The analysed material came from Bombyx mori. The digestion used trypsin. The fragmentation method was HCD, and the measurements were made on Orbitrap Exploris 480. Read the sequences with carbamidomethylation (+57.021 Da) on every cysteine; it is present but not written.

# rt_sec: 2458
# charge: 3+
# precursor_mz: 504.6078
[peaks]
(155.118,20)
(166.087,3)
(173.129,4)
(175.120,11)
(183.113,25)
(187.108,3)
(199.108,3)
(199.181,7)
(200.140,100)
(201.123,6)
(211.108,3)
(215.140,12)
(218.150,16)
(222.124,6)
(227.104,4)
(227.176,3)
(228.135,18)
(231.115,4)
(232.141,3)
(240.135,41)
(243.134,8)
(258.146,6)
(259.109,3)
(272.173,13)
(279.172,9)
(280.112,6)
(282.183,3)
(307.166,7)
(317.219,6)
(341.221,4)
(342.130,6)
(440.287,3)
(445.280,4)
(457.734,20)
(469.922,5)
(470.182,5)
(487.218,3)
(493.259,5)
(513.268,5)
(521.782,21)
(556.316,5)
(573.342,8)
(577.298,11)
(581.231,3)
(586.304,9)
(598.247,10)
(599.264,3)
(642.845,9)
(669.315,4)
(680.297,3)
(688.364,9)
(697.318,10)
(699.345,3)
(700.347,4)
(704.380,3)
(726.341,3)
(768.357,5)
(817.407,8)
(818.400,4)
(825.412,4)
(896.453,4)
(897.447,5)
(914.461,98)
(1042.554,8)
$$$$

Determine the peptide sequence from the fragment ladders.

The neutral mass is 1510.802 Da for the 3+ precursor at m/z 504.6078.

From a start of water plus a proton (19.018), the y ions read from the C-terminal end:
y2 218.150: +199.132 = possibly A + K (order not shown)
y3 317.219: +99.069 = V
y4 445.280: +128.061 = Q
y5 573.342: +128.062 = Q
y6 688.364: +115.022 = D
y7 817.407: +129.043 = E
y8 914.461: +97.054 = P
y9 1042.554: +128.093 = K
Whole peptide (MH+) minus the last y ion: 469.25 = residues not identified by this step

Series: b; read from: N-terminus; start: a proton (1.007):
b2 228.135: +227.128 = possibly A + R, or L/I + N, or Q + V (order not shown)
b3 341.221: +113.086 = L/I

Joining the ladders at b 341.221 and y 1042.554: 129.04 = E

Together the steps give [227.128]LEKPEDQQV[199.132], with each open stretch written as its mass. Each L may be isoleucine.

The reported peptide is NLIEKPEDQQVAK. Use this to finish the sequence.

227.128: NL, 227.127 by calculation
199.132: AK, 199.132 by calculation
Calculated mass 1510.799 Da; observed 1510.802 Da.

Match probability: 0.99
Peak labels: y2 218.150 | y3 317.219 | y4 445.280 | y5 573.342 | y6 688.364 | y7 817.407 | y8 914.461 | y8²⁺ 457.734 | y9 1042.554 | y9²⁺ 521.782 | y10²⁺ 586.304 | y11²⁺ 642.845 | b2 228.135 | b3 341.221 | y2-NH3 201.123 | y5-NH3 556.316 | y8-H2O 896.453 | y9-NH3²⁺ 513.268 | y10-H2O²⁺ 577.298 | b2-NH3 211.108 | a2 200.140 | int. PE-CO 199.108 | int. LI-CO 199.181 | int. IE-CO 215.140 | int. PE 227.104 | int. LI 227.176 | int. EK-H2O 240.135 | int. IE 243.134 | int. EK 258.146 | int. PED 342.130 | int. PEDQQ 598.247 | int. PEDQQV 697.318